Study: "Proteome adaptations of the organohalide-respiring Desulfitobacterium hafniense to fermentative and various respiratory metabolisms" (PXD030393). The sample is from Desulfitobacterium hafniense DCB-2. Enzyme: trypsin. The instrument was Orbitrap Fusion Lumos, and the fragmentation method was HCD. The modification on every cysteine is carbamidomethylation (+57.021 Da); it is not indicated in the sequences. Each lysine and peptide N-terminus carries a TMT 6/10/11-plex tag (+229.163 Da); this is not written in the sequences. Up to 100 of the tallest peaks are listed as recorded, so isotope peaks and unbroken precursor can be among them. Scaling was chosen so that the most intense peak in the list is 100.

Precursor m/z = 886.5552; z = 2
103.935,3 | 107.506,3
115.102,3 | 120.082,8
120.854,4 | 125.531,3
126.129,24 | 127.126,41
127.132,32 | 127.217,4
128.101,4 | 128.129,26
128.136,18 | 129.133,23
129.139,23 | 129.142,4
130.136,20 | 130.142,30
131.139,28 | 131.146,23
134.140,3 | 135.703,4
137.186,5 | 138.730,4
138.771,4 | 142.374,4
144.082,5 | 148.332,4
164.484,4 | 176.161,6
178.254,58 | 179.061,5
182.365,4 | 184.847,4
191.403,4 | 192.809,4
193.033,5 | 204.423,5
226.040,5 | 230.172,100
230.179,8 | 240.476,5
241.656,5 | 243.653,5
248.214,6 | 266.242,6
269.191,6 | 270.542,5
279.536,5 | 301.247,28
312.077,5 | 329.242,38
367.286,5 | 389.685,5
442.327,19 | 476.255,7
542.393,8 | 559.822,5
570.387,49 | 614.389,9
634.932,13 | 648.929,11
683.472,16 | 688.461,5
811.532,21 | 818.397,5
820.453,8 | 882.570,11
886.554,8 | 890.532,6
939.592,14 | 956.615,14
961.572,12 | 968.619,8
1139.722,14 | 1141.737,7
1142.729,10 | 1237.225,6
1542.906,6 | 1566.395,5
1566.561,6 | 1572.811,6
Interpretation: VIQIQAGKPVNF [firm]
Chemical formula: C77[13C]8H140N18[15N]2O20
Monoisotopic mass: 1771.0762 Da
Precursor error: +11.1 ppm
Bonds covered: 8 of 11
From protein: CoA-substrate-specific enzyme activase (Dhaf_3911, B8FSD8)
Residues: 108-119
Species: Desulfitobacterium hafniense
Peptide ends: one end was not made by the enzyme
Ions assigned:
immonium F 120.082
reporter 126.129
reporter 127.126
reporter 127.132
reporter 128.129
reporter 128.136
reporter 129.133
reporter 129.139
reporter 129.142
reporter 130.136
reporter 130.142
reporter 131.139
reporter 131.146
intact tag 230.172
a1 301.247
b1 329.242
b2 442.327
y4 476.255
a3 542.393
b3 570.387
int. QAGK 614.389
b8^2 648.929
b4 683.472
b5 811.532
b6 882.570
precursor^2 886.554
y6 890.532
b7 939.592
y7 961.572